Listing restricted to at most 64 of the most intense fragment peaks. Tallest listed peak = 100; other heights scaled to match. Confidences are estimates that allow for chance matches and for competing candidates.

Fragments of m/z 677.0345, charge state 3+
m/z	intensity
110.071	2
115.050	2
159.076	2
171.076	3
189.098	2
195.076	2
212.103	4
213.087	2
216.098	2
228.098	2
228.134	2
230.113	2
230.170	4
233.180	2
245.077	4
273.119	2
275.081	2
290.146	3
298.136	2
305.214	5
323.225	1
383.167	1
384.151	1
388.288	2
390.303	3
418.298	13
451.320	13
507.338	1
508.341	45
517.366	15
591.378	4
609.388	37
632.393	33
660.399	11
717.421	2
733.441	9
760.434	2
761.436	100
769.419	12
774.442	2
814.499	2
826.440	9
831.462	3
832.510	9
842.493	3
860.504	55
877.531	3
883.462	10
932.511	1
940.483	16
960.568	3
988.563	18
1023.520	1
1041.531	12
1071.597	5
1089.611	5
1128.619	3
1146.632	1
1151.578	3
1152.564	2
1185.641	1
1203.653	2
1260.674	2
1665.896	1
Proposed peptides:
#1 [TMTpro]-LVDEVQTGGGC[Carbamidomethyl]TGK[TMTpro] (very strong, 99%)
PTMs: a TMTpro tag on the N-terminus, carbamidomethylation on C11 and a TMTpro tag on K14
Elemental formula: C73[13C]14H147N19[15N]4O29S
Theoretical neutral mass: 2028.0807 Da
Matched intensity: 89%
Backbone bonds with an ion: 13 of 13
Species: Rattus norvegicus
Observed mass: 2028.082 Da
Termini: one end was not made by the enzyme
Order not shown by the fragments: none
Interpreted peaks: 115.050 [GG internal]; 159.076 [TG internal]; 212.103 [QT-H2O internal]; 216.098 [TGG internal]; 228.134 [VQ internal]; 230.113 [QT internal]; 245.077 [DE internal]; 273.119 [TGGG internal]; 275.081 [GGC[Carbamidomethyl] internal]; 305.214 [whole tag]; 390.303 [a1]; 418.298 [b1]; 451.320 [y1]; 508.341 [y2]; 517.366 [b2]; 591.378 [y3-H2O]; 609.388 [y3]; 632.393 [b3]; 733.441 [a4]; 761.436 [b4]; 769.419 [y4]; 826.440 [y5]; 832.510 [a5]; 842.493 [b5-H2O]; 860.504 [b5]; 883.462 [y6]; 940.483 [y7]; 960.568 [a6]; 988.563 [b6]; 1023.520 [y8-H2O]; 1041.531 [y8]; 1071.597 [b7-H2O]; 1089.611 [b7]; 1128.619 [b8-H2O]; 1146.632 [b8]; 1151.578 [y9-H2O]; 1152.564 [y9-NH3]; 1185.641 [b9-H2O]; 1203.653 [b9]; 1260.674 [b10]

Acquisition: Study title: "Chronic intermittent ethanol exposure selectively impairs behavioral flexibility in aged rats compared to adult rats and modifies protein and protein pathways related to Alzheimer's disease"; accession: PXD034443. Sample organism: Rattus norvegicus. Sample conditions: material: hippocampus; time: young adult (8 weeks old at start); tmt mix: ethanol gavage and water gavage rats; fraction: 23. Protease used: trypsin. Spectra from Q Exactive HF.